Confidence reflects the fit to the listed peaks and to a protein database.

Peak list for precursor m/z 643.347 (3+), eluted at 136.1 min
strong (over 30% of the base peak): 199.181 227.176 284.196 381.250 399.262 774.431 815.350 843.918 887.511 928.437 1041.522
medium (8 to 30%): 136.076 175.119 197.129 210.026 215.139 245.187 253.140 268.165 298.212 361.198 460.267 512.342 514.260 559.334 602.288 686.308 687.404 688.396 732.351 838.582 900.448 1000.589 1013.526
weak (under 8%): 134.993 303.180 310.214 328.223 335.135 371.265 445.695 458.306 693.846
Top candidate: RLEDGDELLLSQVVWR 0.99
Mods: none | Molecular formula: C85H138N24O27 | Share of listed intensity explained: 59% | Bond coverage: 11 of 15 | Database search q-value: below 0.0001 | Protein: Histidine acid phosphatase (pho-14, O17373) | Order taken from the database: R1-D4, G5-D6
Labelled peaks: 774.431 y6, 928.437 b8, 815.350 b7, 887.511 y7, 1041.522 b9, 227.176 int. LL, 199.181 int. LL-CO, 175.119 y1, 460.267 y3, 361.198 y2, 559.334 y4, 900.448 a8, 687.404 y5, 514.260 b4, 1013.526 a9, 686.308 b6, 1000.589 y8

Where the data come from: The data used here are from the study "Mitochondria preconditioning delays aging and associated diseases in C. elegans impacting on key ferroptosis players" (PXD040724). Sample source (organism): Caenorhabditis elegans. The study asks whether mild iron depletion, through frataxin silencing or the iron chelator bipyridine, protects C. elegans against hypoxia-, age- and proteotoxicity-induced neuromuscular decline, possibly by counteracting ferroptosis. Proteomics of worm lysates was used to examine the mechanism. Sample details: material: whole worms; extract: tryptic digest of worm lysate. Protein digestion was performed with trypsin. Acquisition instrument: Q Exactive.